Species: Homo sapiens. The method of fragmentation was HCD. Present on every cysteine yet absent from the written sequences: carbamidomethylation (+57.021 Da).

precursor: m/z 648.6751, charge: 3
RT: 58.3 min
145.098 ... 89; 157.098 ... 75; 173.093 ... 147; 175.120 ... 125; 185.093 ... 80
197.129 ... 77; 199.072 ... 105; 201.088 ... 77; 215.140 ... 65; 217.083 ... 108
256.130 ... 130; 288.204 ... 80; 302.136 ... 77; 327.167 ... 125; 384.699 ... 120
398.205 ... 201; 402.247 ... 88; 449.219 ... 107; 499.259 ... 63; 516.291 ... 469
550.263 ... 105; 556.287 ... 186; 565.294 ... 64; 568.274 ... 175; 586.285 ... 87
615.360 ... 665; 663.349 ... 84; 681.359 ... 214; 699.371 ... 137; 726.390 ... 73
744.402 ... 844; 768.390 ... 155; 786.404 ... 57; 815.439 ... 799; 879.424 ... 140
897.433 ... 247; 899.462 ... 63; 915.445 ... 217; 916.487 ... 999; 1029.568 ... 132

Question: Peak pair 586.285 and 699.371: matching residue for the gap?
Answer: It works out to 113.086, which fits leucine or isoleucine (L/I) (residue mass 113.084).

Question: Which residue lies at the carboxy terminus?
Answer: The residue is arginine (R).

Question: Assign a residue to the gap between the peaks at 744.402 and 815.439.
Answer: With a residue mass of 71.037, alanine (A) matches the gap of 71.037.

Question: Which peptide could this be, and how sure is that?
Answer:
1. SPAAASTISEITAEVNNLR	very high, 98%

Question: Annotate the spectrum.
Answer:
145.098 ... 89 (internal-TA-CO); 157.098 ... 75 (a2+); 173.093 ... 147 (internal-TA); 175.120 ... 125 (y1+); 185.093 ... 80 (b2+)
197.129 ... 77 (internal-TI-H2O); 199.072 ... 105 (internal-SE-H2O); 201.088 ... 77 (internal-AE); 215.140 ... 65 (internal-TI); 217.083 ... 108 (internal-SE)
256.130 ... 130 (b3+); 288.204 ... 80 (y2+); 302.136 ... 77 (internal-TAE); 327.167 ... 125 (b4+); 384.699 ... 120 (?)
398.205 ... 201 (b5+); 402.247 ... 88 (y3+); 449.219 ... 107 (?); 499.259 ... 63 (y4-NH3+); 516.291 ... 469 (y4+)
550.263 ... 105 (?); 556.287 ... 186 (?); 565.294 ... 64 (?); 568.274 ... 175 (b7-H2O+); 586.285 ... 87 (b7+)
615.360 ... 665 (y5+); 663.349 ... 84 (?); 681.359 ... 214 (b8-H2O+); 699.371 ... 137 (b8+); 726.390 ... 73 (y6-H2O+)
744.402 ... 844 (y6+); 768.390 ... 155 (b9-H2O+); 786.404 ... 57 (b9+); 815.439 ... 799 (y7+); 879.424 ... 140 (?)
897.433 ... 247 (b10-H2O+); 899.462 ... 63 (y8-NH3+); 915.445 ... 217 (b10+); 916.487 ... 999 (y8+); 1029.568 ... 132 (y9+)

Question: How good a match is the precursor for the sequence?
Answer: The computed m/z is 648.6726; the error is therefore +3.8 ppm.